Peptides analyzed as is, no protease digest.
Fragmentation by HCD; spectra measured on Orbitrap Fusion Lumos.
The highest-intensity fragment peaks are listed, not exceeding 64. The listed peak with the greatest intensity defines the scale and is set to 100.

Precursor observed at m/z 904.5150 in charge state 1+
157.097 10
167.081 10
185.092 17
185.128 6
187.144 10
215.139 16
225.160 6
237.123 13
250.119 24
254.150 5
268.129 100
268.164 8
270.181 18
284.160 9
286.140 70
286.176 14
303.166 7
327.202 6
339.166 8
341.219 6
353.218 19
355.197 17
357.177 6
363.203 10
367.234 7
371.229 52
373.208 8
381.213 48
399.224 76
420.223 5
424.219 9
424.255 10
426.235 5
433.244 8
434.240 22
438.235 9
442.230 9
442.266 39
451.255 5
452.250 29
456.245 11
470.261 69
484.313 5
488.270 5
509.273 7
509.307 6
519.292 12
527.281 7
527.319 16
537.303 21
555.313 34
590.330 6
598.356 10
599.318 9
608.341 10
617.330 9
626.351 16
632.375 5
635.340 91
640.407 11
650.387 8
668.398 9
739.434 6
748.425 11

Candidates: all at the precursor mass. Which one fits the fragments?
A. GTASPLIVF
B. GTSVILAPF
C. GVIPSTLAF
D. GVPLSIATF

The peptide is GVIPSTLAF (C). In terms of matched b and y ions, the counts are 2 for A, 1 for B, 10 for C and 6 for D.

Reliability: firm, 99%
Peak assignments: 157.097 = b2 | 237.123 = y2 | 268.129 = int(PST-H2O) | 268.164 = int(TLA-H2O) | 270.181 = b3 | 286.140 = int(PST) | 286.176 = int(TLA) | 367.234 = b4 | 373.208 = int(STLA) | 399.224 = int(IPST) | 433.244 = y4-H2O | 451.255 = y4 | 470.261 = int(PSTLA) | 527.319 = a6 | 537.303 = b6-H2O | 555.313 = b6 | 617.330 = y6-H2O | 635.340 = y6 | 640.407 = a7 | 650.387 = b7-H2O | 668.398 = b7 | 739.434 = b8 | 748.425 = y7